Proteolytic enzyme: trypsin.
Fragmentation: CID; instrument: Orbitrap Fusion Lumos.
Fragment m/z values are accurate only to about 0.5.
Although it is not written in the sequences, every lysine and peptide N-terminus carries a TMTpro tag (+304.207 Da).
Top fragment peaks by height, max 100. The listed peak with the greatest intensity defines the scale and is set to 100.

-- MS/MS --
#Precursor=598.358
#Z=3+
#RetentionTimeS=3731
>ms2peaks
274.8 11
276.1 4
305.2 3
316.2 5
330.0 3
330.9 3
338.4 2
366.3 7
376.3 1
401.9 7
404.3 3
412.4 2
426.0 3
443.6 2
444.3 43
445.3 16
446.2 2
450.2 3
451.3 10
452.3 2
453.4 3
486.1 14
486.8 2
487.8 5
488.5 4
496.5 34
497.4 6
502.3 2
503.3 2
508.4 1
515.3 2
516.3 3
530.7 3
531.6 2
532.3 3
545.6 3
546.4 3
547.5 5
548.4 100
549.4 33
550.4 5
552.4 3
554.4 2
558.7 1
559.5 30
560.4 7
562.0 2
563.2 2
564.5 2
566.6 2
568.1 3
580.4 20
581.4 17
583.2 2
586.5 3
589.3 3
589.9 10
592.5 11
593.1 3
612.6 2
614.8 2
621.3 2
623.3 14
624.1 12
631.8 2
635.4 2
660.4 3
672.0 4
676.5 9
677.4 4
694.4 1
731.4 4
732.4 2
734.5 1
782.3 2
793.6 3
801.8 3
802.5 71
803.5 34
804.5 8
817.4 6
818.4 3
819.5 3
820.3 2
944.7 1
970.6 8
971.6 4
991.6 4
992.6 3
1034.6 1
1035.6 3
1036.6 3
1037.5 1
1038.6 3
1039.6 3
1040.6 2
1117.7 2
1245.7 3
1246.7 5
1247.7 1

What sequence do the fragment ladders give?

Precursor at m/z 598.358 and 3+, hence neutral mass 1792.052 Da.

y series, C-terminal end first, starting from the mass of water plus a proton (19.018):
y1 451.3: +432.3 = K(+304.21)
y2 548.4: +97.1 = P
y3 676.5: +128.1 = Q
y ion 991.6: +315.1 = possibly E + W
From the last y ion up to MH+: 801.5 = a stretch of undetermined residues

b ladder, read from the N-terminal end, beginning with a proton (1.007):
b2 546.4: +545.4 = possibly L/I + Q, after taking off the terminal +304.21
b3 660.4: +114.0 = N
b4 731.4: +71.0 = A
b5 802.5: +71.1 = A
b7 970.6: +168.1 = possibly A + P
b8 1117.7: +147.1 = F
b9 1245.7: +128.0 = Q
Subtracting water and the last b ion from MH+: 529.3 = possibly K(+304.21) + P

From these steps alone: {545.4}NAA{168.1}FQPK.

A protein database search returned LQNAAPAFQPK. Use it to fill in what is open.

[+304.2071]-LQ weighs 545.350, for the gap of 545.4.
PA weighs 168.090, for the gap of 168.1.
Its calculated mass is 1792.049 Da, and the precursor gives 1792.052.

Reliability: near certain
Fragment annotation: 548.4: y2 | 802.5: b5 | 496.5: y6^2+ | 803.5: b5 M+1 | 549.4: y2 M+1 | 559.5: b8^2+ | 486.1: b7^2+ | 623.3: b9^2+ | 274.8: y2^2+ | 592.5: prec-H2O^3+ | 451.3: y1 | 676.5: y3 | 970.6: b7 | 991.6: y6 | 731.4: b4 | 971.6: b7 M+1 | 677.4: y3 M+1 | 1245.7: b9 | 992.6: y6 M+1 | 660.4: b3 | 546.4: b2 | 452.3: y1 M+1 | 1117.7: b8 | 732.4: b4 M+1